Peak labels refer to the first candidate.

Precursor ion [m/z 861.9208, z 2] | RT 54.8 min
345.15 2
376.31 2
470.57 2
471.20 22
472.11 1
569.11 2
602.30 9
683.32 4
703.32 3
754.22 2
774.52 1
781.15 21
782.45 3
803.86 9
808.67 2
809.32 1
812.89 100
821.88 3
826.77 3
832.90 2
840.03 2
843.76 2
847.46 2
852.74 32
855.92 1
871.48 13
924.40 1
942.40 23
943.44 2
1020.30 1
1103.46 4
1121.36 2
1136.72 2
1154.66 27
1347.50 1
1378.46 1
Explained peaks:
602.30 y3
703.32 y4
871.48 y6
942.40 y7
1154.66 y9
569.11 b3
781.15 b5
1347.50 b11
471.20 b3-98
683.32 b5-98
754.22 b6-98
1103.46 b9-18
812.89 precursor-98^2+
852.74 precursor-18^2+
472.11 b3-98 13C
943.44 y7 13C
Proposed sequence: [+229.1629]-DGS[+79.9663]PDAPATPEK[+229.1629]
Match probability: 0.99
Mods: a TMT 6/10/11-plex tag on the N-terminus, phosphorylation on S3 and a TMT 6/10/11-plex tag on K12; Monoisotopic mass: 1721.8279 Da; Precursor mass error: -0.5 ppm; Explained intensity: 86%; Bonds covered: 6 of 11; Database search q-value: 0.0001; Organism: Mus musculus

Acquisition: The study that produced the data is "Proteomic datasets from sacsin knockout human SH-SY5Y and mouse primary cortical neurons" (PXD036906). The sample comes from Mus musculus. Enzyme: trypsin. Dissociation method: CID. Fragment m/z values are accurate only to about 0.5.